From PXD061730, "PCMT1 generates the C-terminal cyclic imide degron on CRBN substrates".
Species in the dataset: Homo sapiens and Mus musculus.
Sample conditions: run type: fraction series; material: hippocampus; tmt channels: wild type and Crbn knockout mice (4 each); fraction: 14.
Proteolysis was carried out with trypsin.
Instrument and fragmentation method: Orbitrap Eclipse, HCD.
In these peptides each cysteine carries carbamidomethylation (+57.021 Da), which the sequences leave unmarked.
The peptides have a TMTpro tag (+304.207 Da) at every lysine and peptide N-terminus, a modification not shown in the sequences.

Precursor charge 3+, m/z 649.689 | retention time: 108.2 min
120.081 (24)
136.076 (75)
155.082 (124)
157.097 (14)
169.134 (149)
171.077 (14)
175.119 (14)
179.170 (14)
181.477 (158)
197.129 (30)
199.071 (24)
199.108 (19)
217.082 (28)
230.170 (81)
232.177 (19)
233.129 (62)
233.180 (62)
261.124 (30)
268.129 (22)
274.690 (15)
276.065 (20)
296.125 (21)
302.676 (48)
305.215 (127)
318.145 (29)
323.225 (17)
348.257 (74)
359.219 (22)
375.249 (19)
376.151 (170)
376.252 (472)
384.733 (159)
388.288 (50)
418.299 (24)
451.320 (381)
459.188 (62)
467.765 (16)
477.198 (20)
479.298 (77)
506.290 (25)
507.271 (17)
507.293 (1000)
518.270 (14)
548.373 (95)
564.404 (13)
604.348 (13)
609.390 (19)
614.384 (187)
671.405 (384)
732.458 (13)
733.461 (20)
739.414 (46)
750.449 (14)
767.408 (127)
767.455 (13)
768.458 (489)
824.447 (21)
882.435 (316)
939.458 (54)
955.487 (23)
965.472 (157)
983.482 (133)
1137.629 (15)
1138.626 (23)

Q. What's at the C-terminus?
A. That is lysine (K).

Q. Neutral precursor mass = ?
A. Taking the proton mass 1.00728 off the m/z and then multiplying by 3 gives 1946.045 Da.

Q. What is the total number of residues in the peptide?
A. It contains 12 residues.

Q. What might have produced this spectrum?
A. AMPYDTPVPGYK
Reliability: near certain

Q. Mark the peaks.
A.
| m/z | ion |
|---|---|
| 451.320 | y1 |
| 614.384 | y2 |
| 671.405 | y3 |
| 768.458 | y4 |
| 384.733 | y4 2+ |
| 376.252 | b1 |
| 507.293 | b2 |
| 604.348 | b3 |
| 767.408 | b4 |
| 882.435 | b5 |
| 983.482 | b6 |
| 750.449 | y4-H2O |
| 965.472 | b6-H2O |
| 348.257 | a1 |
| 479.298 | a2 |
| 739.414 | a4 |
| 955.487 | a6 |
| 155.082 | int(PG) |
| 169.134 | int(PV-CO) |
| 197.129 | int(PV) |
| 199.071 | int(DT-H2O) |
| 199.108 | int(TP) |
| 217.082 | int(DT) |
| 233.129 | int(PY-CO) |
| 261.124 | int(PY) |
| 318.145 | int(PGY) |
| 376.151 | int(PYD) |
| 477.198 | int(PYDT) |
| 136.076 | imm(Y) |
| 305.215 | tag ion |

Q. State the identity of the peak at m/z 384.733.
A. What appears at m/z 384.733 is y4 2+, namely the last 4 residues (PGYK), charge 2+.

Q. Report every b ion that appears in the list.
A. b1, b2, b3, b4, b5 and b6.

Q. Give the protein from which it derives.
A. Glycogen phosphorylase, brain form (PYGB, P11216, Homo sapiens), residues 224 to 235 (other genes whose proteins hold it: 1).

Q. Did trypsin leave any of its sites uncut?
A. There are none.